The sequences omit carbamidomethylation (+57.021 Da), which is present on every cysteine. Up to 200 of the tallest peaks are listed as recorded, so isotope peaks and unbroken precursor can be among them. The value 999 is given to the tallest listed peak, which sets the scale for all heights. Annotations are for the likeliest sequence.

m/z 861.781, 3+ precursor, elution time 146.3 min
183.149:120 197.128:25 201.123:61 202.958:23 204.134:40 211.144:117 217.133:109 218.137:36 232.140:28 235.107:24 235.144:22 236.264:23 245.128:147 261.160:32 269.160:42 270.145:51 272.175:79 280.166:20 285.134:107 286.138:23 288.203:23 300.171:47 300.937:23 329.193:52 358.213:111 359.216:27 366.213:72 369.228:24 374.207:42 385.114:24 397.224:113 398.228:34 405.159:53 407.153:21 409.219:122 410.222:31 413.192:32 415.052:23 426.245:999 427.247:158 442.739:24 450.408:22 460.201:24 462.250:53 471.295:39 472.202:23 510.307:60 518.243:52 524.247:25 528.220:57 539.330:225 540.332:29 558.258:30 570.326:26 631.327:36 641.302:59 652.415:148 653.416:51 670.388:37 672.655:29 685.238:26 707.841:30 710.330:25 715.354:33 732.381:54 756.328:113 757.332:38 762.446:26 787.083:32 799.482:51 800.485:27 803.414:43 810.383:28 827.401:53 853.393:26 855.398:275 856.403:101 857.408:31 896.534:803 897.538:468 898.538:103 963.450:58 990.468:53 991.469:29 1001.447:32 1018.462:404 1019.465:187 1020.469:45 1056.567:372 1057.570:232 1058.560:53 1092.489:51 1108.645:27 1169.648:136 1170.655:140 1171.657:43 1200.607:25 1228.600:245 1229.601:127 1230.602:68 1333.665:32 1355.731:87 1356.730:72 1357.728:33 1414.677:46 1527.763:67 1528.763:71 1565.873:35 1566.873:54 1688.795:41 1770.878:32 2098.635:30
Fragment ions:
- 232.140: y2 +GR
- 329.193: y3 +P
- 426.245: y4 +P
- 539.330: y5 +L
- 652.415: y6 +L
- 799.482: y7 +F
- 896.534: y8 +P
- 1056.567: y9 +C
- 1169.648: y10 +L
- 1355.731: y11 +W
- 1565.873: y13 +PL
- 285.134: b2 +FH
- 413.192: b3 +Q
- 528.220: b4 +D
- 641.302: b5 +I
- 756.328: b6 +D
- 855.398: b7 +V
- 1018.462: b8 +Y
- 558.258: b9^2 +P
- 1228.600: b10 +L
- 1414.677: b11 +W
- 707.841: b11^2
- 1527.763: b12 +L
- 409.219: y4-NH3
- 827.401: a7
- 990.468: a8
- 1200.607: a10
- 183.149: PL-CO internal
- 211.144: PL internal
- 217.133: PF-CO internal
- 245.128: PF internal
- 261.160: FL internal
- 272.175: LW-CO internal
- 300.171: LW internal
- 358.213: PFL internal
- 374.207: YPL internal
- 397.224: PLW internal
- 405.159: CPF internal
- 460.201: WLC internal
- 471.295: PFLL internal
- 472.202: QDID internal
- 510.307: PLWL internal
- 518.243: LCPF internal
- 218.137: PF-CO internal 13C
- 286.138: b2 13C
- 359.216: PFL internal 13C
- 398.228: PLW internal 13C
- 410.222: y4-NH3 13C
- 427.247: y4 13C
- 540.332: y5 13C
- 653.416: y6 13C
- 757.332: b6 13C
- 800.485: y7 13C
- 856.403: b7 13C
- 857.408: b7 13C2
- 897.538: y8 13C
- 898.538: y8 13C2
- 991.469: a8 13C
- 1019.465: b8 13C
- 1020.469: b8 13C2
- 1057.570: y9 13C
- 1170.655: y10 13C
- 1171.657: y10 13C2
- 1229.601: b10 13C
- 1230.602: b10 13C2
- 1356.730: y11 13C
- 1357.728: y11 13C2
- 1528.763: b12 13C
- 1566.873: y13 13C
Assignment: FHQDIDVYPLWLCPFLLPPGR (99%)
Calculated mass: 2582.3144 Da | Matched intensity: 85% | Backbone bonds with an ion: 18 of 20 | Protein's organism: Dicentrarchus labrax

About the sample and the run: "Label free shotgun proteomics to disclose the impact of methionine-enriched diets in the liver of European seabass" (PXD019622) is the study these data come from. Taxonomy: Dicentrarchus labrax. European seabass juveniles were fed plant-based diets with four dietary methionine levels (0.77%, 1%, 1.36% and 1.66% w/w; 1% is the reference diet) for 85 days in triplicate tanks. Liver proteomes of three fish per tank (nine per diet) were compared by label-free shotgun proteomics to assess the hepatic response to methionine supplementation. Experimental condition: material: liver; time: 85 days of feeding. Digestion of the proteins employed trypsin. The mass spectrometer was Q Exactive.